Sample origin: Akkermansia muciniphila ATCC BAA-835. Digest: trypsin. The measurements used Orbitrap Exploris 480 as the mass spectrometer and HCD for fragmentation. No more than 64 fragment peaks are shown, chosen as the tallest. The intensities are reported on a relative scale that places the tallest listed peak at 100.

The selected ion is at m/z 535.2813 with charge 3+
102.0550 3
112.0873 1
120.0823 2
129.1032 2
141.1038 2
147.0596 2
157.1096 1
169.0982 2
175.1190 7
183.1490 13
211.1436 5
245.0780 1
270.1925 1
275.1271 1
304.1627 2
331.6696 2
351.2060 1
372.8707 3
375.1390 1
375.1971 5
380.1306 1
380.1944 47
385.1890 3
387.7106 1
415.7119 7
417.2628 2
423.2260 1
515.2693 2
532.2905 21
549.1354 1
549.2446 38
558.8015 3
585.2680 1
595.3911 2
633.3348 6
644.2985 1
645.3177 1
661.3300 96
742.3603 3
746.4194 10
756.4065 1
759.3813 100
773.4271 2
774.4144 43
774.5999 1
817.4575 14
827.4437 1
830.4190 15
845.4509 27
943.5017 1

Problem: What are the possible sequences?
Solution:
#1 RLFDEIAPLC(+71.04)AER - fairly high

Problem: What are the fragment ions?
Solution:
175.12 y1 +R
304.16 y2 +E
375.20 y3 +A
549.24 y4 +C(+71.04)
275.13 y4^2+
331.67 y5^2+ +L
759.38 y6 +P
380.19 y6^2+
830.42 y7 +A
415.71 y7^2+
943.50 y8 +I
270.19 b2 +RL
417.26 b3 +F
532.29 b4 +D
661.33 b5 +E
774.41 b6 +I
387.71 b6^2+
845.45 b7 +A
423.23 b7^2+
157.11 y1-18
742.36 y6-17
644.30 b5-17
756.41 b6-18
827.44 b7-18
633.33 a5
746.42 a6
817.46 a7
141.10 internal AP-28
169.10 internal AP
183.15 internal PL-28
211.14 internal PL
245.08 internal DE
385.19 internal PLC(+71.04)
585.27 internal PLC(+71.04)AE
102.06 Imm-E
112.09 Imm-R-17
120.08 Imm-F

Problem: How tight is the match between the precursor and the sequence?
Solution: The m/z should be 535.2802 in theory, so the error is +2.0 ppm.

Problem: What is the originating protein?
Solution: Large ribosomal subunit protein bL17 (rplQ, B2UL54), residues 78 to 90.

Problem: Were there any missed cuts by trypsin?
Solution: Missed cleavages: 1; C-terminal to R1.

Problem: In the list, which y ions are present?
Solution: y1, y2, y3, y4, y5, y6, y7 and y8.